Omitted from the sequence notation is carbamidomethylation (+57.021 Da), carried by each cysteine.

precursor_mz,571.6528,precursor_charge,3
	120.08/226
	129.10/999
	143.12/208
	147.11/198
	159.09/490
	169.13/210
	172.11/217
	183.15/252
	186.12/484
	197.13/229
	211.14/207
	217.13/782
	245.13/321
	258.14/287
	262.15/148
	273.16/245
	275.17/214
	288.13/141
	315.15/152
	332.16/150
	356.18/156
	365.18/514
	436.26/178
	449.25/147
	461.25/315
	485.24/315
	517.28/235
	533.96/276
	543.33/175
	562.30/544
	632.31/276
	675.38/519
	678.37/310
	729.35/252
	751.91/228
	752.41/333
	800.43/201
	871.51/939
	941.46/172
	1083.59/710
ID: IPFSGKPDPVITWQK [confident, 99%]
PTMs: none; Formula: C82H125N19O21; Explained intensity: 80%
Fragment annotation:
m/z 147.11: y1
m/z 275.17: y2
m/z 461.25: y3
m/z 562.30: y4
m/z 675.38: y5
m/z 871.51: y7
m/z 436.26: y7 2+
m/z 1083.59: y9
m/z 678.37: y12 2+
m/z 751.91: y13 2+
m/z 800.43: y14 2+
m/z 533.96: y14 3+
m/z 211.14: b2
m/z 129.10: y1-H2O
m/z 258.14: y2-NH3
m/z 183.15: a2
m/z 169.13: internal PV-CO
m/z 186.12: internal GK
m/z 197.13: internal PV
m/z 217.13: internal PF-CO
m/z 245.13: internal PF
m/z 273.16: internal SGK
m/z 288.13: internal TW
m/z 315.15: internal WQ
m/z 332.16: internal PFS
m/z 517.28: internal PFSGK
m/z 120.08: F immonium
m/z 159.09: W immonium
m/z 752.41: y13 2+ 13C

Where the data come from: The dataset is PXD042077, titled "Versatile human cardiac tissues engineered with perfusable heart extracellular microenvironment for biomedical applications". The sample material stems from Sus scrofa domesticus. Experimental condition: material: decellularized heart extracellular matrix hydrogel. Proteolysis was carried out with trypsin. How were the spectra acquired? On Q Exactive HF, using HCD.